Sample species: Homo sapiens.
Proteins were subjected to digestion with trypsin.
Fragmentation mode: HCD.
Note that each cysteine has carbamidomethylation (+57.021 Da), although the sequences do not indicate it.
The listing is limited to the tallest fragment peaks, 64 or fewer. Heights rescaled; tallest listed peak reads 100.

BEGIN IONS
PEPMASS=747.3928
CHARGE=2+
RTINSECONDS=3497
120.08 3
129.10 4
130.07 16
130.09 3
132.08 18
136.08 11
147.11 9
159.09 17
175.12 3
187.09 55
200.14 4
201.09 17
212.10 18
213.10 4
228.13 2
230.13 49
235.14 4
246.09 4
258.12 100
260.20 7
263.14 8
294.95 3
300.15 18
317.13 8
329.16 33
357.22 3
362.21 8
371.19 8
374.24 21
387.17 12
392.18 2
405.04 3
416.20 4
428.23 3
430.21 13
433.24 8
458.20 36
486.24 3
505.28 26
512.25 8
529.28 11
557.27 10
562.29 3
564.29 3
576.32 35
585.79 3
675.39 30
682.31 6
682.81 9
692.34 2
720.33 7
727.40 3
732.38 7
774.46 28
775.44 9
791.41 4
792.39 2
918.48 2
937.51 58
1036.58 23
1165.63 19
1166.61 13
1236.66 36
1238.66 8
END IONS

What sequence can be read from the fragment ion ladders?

The precursor m/z of 747.3928 at charge 2+ translates to a neutral mass of 1492.771 Da.

y series, read from the C-terminus, starting from water plus a proton (19.018):
y1 147.11: +128.09 = K
y2 260.20: +113.09 = L/I
y3 374.24: +114.04 = N
y4 505.28: +131.04 = M
y5 576.32: +71.04 = A
y6 675.39: +99.07 = V
y7 774.46: +99.07 = V
y8 937.51: +163.05 = Y
y9 1036.58: +99.07 = V
y10 1165.63: +129.05 = E
y11 1236.66: +71.03 = A
Last y ion to whole peptide (MH+): 257.12 = maybe A + W, or E + K, or E + Q; order not shown

From the N-terminus, the b series, with one proton (1.007) as its origin:
b2 258.12: +257.11 = maybe A + W, or E + Q; order not shown
b3 329.16: +71.04 = A
b4 458.20: +129.04 = E
b5 557.27: +99.07 = V
b6 720.33: +163.06 = Y
b8 918.48: +198.15 = possibly V + V

These steps get as far as [257.11]AEVYVVAMNLK, leaving the gaps open. L stands for leucine or isoleucine, which have the same mass.

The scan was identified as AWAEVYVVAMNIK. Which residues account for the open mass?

The gap of 257.11 is AW, calculated 257.116.
Its calculated mass is 1492.775 Da, and the precursor gives 1492.771.

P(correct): 0.99
Peak assignments: 129.10 [y1-H2O], 130.09 [y1-NH3], 136.08 [Y immonium], 147.11 [y1], 159.09 [W immonium], 200.14 [int(NI-CO)], 201.09 [int(AE)], 228.13 [int(NI)], 230.13 [a2], 235.14 [int(VY-CO)], 246.09 [int(MN)], 258.12 [b2], 260.20 [y2], 263.14 [int(VY)], 300.15 [int(AEV)], 317.13 [int(AMN)], 329.16 [b3], 357.22 [y3-NH3], 362.21 [int(VYV)], 374.24 [y3], 387.17 [int(WAE)], 392.18 [int(EVY)], 416.20 [int(VAMN)], 430.21 [a4], 433.24 [int(YVVA)], 458.20 [b4], 505.28 [y4], 529.28 [a5], 557.27 [b5], 576.32 [y5], 675.39 [y6], 692.34 [a6], 720.33 [b6], 774.46 [y7], 918.48 [b8], 937.51 [y8], 1036.58 [y9], 1165.63 [y10], 1236.66 [y11]